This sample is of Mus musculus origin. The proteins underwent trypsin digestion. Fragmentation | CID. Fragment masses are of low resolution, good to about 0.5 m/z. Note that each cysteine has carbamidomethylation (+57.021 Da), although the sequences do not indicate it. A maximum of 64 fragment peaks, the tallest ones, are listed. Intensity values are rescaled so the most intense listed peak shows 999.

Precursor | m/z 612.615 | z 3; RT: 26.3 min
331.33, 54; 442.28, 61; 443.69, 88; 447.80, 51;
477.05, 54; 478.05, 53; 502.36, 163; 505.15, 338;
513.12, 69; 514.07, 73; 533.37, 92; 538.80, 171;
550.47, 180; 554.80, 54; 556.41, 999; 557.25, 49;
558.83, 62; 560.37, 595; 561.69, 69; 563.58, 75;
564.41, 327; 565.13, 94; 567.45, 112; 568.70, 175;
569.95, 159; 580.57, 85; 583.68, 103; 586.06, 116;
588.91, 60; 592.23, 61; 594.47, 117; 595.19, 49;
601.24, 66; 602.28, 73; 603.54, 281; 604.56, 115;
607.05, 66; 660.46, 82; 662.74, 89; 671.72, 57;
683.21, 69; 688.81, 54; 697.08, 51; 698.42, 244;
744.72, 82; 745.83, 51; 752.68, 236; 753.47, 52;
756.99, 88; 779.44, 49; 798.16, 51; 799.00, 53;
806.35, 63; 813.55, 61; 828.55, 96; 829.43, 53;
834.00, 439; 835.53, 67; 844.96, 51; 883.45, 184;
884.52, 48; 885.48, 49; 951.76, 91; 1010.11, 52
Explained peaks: 698.42 -> y7, 883.45 -> y9, 442.28 -> y9++, 752.68 -> y15++, 844.96 -> y17++, 806.35 -> b8, 884.52 -> y9 M+1
Ranked matches:
* FGQGAHHAFGQGGNMADK(+6.02) [0.30]
Precursor neutral mass: 1834.823 Da